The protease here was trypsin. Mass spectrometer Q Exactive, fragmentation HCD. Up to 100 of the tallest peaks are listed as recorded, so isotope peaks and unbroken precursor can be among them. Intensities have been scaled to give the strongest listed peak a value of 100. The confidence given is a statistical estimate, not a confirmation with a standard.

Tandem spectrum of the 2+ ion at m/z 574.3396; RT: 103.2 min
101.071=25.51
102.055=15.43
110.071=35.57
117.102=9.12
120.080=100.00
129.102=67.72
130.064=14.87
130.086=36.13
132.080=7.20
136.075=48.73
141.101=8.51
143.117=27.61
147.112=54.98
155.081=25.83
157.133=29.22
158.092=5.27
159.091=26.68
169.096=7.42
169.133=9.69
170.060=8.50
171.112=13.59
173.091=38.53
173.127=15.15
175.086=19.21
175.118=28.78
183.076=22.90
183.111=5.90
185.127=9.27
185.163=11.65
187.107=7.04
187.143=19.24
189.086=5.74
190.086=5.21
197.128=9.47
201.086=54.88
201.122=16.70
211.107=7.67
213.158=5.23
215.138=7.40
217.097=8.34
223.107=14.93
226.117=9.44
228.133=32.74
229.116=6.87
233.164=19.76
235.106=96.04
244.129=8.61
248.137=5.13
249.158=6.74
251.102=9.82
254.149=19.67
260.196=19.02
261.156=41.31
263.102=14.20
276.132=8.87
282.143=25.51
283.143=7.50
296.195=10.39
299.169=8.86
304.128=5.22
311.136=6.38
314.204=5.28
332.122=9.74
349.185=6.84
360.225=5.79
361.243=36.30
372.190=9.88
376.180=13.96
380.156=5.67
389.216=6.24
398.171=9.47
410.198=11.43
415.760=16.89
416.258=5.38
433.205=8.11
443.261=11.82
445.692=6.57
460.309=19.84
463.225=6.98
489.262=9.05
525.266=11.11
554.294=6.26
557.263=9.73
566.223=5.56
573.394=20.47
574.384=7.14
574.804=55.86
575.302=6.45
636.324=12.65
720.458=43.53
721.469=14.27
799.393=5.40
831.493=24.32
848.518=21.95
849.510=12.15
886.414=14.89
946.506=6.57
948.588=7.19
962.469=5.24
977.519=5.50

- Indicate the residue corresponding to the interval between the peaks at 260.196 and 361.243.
  A residue mass of 101.048, that of threonine (T), matches the observed gap of 101.047.

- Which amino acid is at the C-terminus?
  Lysine, K.

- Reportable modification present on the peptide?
  Modifications to report: none.

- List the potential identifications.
  1. EAVQFLVTIK, confident

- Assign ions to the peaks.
  imm. F	120.08
y1-H2O	129.10
y1	147.11
b2	201.09
y6	720.46
a2	173.09
y3	361.24
y1-NH3	130.09
imm. Q	101.07
b3-H2O	282.14
y7-NH3	831.49
b2-H2O	183.08
y7	848.52
y4	460.31
y2	260.20
y7-H2O++	415.76
a1	102.06
b4-H2O	410.20
internal LVT-H2O	296.20
b5-H2O	557.26
internal AVQ	299.17
internal QFL	389.22
internal FLV	360.23
y7-H2O++ isotope	416.26
internal LVT	314.20

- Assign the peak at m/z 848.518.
  m/z 848.518 is due to y7, that is, the last 7 residues (QFLVTIK), charge 1+.

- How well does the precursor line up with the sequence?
  Theory gives m/z 574.3397; the error is then -0.2 ppm.